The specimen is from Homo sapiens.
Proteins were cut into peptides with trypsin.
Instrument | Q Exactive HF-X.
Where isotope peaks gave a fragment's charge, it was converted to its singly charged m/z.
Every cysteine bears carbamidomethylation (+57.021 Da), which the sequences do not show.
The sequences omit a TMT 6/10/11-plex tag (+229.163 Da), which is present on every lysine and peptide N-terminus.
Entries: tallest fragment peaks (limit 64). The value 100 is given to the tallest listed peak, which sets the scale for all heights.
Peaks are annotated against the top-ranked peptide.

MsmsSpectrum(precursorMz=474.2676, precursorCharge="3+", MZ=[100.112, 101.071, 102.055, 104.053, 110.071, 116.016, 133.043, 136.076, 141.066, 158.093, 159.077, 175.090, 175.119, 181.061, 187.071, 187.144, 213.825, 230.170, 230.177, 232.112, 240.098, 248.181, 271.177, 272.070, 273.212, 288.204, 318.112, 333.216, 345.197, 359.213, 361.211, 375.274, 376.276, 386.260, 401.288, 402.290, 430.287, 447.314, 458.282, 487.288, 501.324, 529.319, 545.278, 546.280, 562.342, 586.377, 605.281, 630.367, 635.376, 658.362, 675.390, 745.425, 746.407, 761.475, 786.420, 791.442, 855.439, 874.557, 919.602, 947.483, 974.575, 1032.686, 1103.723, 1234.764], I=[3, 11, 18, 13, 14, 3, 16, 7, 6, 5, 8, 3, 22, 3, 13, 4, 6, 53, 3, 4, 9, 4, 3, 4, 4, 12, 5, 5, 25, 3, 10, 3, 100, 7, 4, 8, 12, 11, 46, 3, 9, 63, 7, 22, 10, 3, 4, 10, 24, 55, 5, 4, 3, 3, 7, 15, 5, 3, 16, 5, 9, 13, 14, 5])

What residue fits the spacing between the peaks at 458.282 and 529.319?
Between the peaks lies a gap of 71.037, matching alanine (A), for which the residue mass is 71.037.

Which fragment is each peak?
101.071: immonium Q, 102.055: immonium E, 133.043: immonium C(cam), 230.170: whole tag, 345.197: b1, 376.276: y1, 430.287: a2, 458.282: b2, 501.324: a3, 529.319: b3, 630.367: a4, 635.376: y3, 658.362: b4, 745.425: y4-H2O, 746.407: y4-NH3, 786.420: b5

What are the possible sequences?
{"DLAEQCVK": "almost certain, 98%"}